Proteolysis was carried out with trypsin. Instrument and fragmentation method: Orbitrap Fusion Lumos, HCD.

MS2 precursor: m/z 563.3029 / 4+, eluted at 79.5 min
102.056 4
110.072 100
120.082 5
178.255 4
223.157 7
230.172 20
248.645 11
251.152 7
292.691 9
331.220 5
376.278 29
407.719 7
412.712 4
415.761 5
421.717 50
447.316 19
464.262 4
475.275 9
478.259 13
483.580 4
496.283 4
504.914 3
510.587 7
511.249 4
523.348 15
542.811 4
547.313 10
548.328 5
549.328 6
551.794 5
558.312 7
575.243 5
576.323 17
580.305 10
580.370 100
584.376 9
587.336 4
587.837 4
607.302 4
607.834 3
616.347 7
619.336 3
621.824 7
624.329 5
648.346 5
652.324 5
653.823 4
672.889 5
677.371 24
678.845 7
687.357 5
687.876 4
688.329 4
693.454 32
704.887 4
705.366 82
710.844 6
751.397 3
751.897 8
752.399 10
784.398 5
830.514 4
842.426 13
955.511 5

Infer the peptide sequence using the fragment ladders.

The neutral mass of the precursor (m/z 563.3029, 4+) is 2249.182 Da.

Start at 19.018 (water plus a proton) and follow the y series from the C-terminus:
y1 376.278: +357.260 = K(+229.16)
y2 523.348: +147.070 = F
y3 580.370: +57.022 = G
y4 693.454: +113.084 = L/I
y5 830.514: +137.060 = H
Mass difference, last y ion to MH+: 1419.68 = a gap, not read here

b-ion ladder, read starting at the N-terminus, from a single proton (1.007):
b1 331.220: +330.213 = T with the terminal +229.16
b3 475.275: +144.055 = a gap that fits G + S (order open)
b4 576.323: +101.048 = T
b5 705.366: +129.043 = E
b6 842.426: +137.060 = H
b7 955.511: +113.085 = L/I

Across the two ladders, b 955.511 to the complement of y 830.514: 465.17 = a gap, not read here

Putting the steps together: (tmt)-T[144.055]TEHL[465.17]HLGFK(tmt). This is not a full sequence. L is written for L/I.

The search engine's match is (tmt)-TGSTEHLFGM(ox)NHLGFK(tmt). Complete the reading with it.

144.055 = GS (calculated 144.053)
465.17 = FGM(ox)N (calculated 465.168)
Peptide mass: 2249.167 Da (calculated).

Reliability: 99%
Fragment matches:
| m/z | ion |
|---|---|
| 376.28 | y1 |
| 523.35 | y2 |
| 580.37 | y3 |
| 693.45 | y4 |
| 830.51 | y5 |
| 415.76 | y5(2+) |
| 648.35 | y9(2+) |
| 704.89 | y10(2+) |
| 331.22 | b1 |
| 475.28 | b3 |
| 576.32 | b4 |
| 705.37 | b5 |
| 842.43 | b6 |
| 421.72 | b6(2+) |
| 955.51 | b7 |
| 478.26 | b7(2+) |
| 551.79 | b8(2+) |
| 580.31 | b9(2+) |
| 653.82 | b10(2+) |
| 710.84 | b11(2+) |
| 616.35 | y9-CH4SO(2+) |
| 672.89 | y10-CH4SO(2+) |
| 558.31 | b4-H2O |
| 687.36 | b5-H2O |
| 412.71 | b6-H2O(2+) |
| 548.33 | a4 |
| 677.37 | a5 |
| 223.16 | internal HL-CO |
| 251.15 | internal HL |
| 102.06 | Imm-E |
| 110.07 | Imm-H |
| 120.08 | Imm-F |
| 230.17 | tag ion |